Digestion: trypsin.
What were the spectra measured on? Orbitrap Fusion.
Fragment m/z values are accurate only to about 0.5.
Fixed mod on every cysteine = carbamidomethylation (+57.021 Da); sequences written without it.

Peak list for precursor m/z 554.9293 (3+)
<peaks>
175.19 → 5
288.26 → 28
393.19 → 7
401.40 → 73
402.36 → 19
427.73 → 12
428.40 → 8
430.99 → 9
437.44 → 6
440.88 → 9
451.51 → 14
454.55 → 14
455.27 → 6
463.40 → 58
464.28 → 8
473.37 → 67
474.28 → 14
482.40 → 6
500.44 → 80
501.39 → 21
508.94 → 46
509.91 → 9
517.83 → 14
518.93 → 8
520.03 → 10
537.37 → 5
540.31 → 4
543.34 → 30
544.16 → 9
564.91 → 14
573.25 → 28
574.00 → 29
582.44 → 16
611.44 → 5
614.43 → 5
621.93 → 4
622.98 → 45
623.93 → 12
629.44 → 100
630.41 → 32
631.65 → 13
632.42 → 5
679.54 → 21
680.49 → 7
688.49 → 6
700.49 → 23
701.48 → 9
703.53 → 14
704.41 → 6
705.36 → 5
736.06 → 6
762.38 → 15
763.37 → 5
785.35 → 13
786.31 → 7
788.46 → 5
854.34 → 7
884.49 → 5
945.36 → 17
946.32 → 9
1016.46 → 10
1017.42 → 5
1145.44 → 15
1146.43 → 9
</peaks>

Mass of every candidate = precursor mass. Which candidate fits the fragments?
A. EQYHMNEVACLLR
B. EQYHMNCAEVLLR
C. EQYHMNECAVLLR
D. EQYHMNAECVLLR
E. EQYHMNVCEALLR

Candidate B: EQYHMNCAEVLLR. Match counts for b and y ions: 10 for A, 14 for B, 11 for C, 12 for D and 10 for E.

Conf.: confident, 99%
Fragment matches: 175.19 y1 | 288.26 y2 | 401.40 y3 | 430.99 y7++ | 473.37 b7-H2O++ | 500.44 y4 | 501.39 y4 isotope | 508.94 b8-H2O++ | 517.83 b8++ | 540.31 b4-H2O | 573.25 b9-H2O++ | 582.44 b9++ | 611.44 y5-H2O | 621.93 y10++ | 622.98 b10-H2O++ | 629.44 y5 | 630.41 y5 isotope | 679.54 b11-H2O++ | 688.49 b11++ | 700.49 y6 | 701.48 y6 isotope | 703.53 y11++ | 736.06 b12-H2O++ | 785.35 b6-H2O | 945.36 b7-H2O | 946.32 b7-H2O isotope | 1016.46 b8-H2O | 1145.44 b9-H2O | 1146.43 b9-H2O isotope